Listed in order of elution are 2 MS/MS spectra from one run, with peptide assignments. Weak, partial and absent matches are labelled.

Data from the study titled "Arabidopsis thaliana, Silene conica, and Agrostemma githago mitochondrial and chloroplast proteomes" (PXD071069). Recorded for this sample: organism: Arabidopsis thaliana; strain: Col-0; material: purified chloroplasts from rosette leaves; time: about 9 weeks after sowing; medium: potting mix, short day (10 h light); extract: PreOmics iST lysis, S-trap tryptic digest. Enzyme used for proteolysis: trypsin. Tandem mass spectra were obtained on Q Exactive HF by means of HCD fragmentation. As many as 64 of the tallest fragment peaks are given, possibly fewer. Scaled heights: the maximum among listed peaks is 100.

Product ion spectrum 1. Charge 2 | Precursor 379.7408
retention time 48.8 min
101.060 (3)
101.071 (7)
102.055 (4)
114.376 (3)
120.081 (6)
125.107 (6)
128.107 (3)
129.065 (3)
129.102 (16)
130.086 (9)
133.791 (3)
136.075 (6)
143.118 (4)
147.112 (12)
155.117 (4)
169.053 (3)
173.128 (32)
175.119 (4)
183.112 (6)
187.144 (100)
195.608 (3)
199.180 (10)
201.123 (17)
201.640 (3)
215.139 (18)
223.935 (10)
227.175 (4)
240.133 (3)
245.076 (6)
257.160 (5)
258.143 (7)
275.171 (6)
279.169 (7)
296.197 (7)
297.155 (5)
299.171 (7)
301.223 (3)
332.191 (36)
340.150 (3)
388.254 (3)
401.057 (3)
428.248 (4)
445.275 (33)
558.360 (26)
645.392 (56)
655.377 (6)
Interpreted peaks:
147.112	y1
332.191	y3
445.275	y4
558.360	y5
645.392	y6
201.123	b2
129.102	y1-H2O
130.086	y1-NH3
428.248	y4-NH3
183.112	b2-H2O
296.197	b3-H2O
173.128	a2
199.180	int(LI-CO)
227.175	int(LI)
299.171	int(IAN)
Call: LSLIANK
Certainty: 95%
Share of listed intensity explained: 53%

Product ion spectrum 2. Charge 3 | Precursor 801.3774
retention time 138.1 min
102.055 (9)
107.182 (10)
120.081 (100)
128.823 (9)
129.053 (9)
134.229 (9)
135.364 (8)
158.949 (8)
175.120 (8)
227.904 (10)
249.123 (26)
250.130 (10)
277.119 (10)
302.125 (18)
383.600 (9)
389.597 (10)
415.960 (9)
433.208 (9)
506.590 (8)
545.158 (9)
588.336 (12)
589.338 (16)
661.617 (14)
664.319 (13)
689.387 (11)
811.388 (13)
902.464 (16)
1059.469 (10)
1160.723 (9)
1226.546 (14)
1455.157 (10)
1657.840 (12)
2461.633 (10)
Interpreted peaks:
175.120	y1
811.388	b15^2+
102.055	imm(E)
Call: TPAVHSTSHSTTWVEYGDSALR
Certainty: 60%
Lower-ranked matches: FEDNFDATSNLNVM(+15.99)VTPTDKK, 15%